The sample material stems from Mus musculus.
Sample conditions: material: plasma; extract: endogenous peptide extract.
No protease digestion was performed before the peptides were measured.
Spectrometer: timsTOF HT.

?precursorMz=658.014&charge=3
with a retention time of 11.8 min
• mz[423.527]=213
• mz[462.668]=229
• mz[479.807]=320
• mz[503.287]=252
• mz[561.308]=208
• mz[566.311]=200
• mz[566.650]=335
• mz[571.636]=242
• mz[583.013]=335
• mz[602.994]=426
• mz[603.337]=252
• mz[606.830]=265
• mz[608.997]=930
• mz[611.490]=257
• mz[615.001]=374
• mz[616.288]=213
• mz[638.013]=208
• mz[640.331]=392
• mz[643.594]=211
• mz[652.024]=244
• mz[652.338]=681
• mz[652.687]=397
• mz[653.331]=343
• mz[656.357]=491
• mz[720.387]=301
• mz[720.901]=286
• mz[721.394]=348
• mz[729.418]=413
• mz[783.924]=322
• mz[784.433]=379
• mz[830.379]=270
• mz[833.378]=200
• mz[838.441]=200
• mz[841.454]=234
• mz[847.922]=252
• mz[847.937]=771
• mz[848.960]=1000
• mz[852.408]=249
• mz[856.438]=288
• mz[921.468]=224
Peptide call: IFGGARPREEVVQKEQE (90%)
Modified residues: none | Formula: C85H138N26O28 | Intensity explained: 30% | Backbone bonds with an ion: 6 of 16 | Residues the ladder does not order: I1-F2, G3-V11, Q16-E17
Marked peaks:
• mz[423.527]=213 [unknown]
• mz[462.668]=229 [unknown]
• mz[479.807]=320 [unknown]
• mz[503.287]=252 [unknown]
• mz[561.308]=208 [unknown]
• mz[566.311]=200 [unknown]
• mz[566.650]=335 [unknown]
• mz[571.636]=242 [unknown]
• mz[583.013]=335 [unknown]
• mz[602.994]=426 [unknown]
• mz[603.337]=252 [unknown]
• mz[606.830]=265 [b11^2]
• mz[608.997]=930 [unknown]
• mz[611.490]=257 [unknown]
• mz[615.001]=374 [unknown]
• mz[616.288]=213 [unknown]
• mz[638.013]=208 [unknown]
• mz[640.331]=392 [unknown]
• mz[643.594]=211 [unknown]
• mz[652.024]=244 [unknown]
• mz[652.338]=681 [precursor-NH3^3]
• mz[652.687]=397 [unknown]
• mz[653.331]=343 [unknown]
• mz[656.357]=491 [b12^2]
• mz[720.387]=301 [b13^2]
• mz[720.901]=286 [unknown]
• mz[721.394]=348 [unknown]
• mz[729.418]=413 [unknown]
• mz[783.924]=322 [unknown]
• mz[784.433]=379 [b14^2]
• mz[830.379]=270 [unknown]
• mz[833.378]=200 [unknown]
• mz[838.441]=200 [unknown]
• mz[841.454]=234 [y7-H2O]
• mz[847.922]=252 [y15-NH3^2]
• mz[847.937]=771 [unknown]
• mz[848.960]=1000 [b15^2]
• mz[852.408]=249 [unknown]
• mz[856.438]=288 [y15^2]
• mz[921.468]=224 [y16-NH3^2]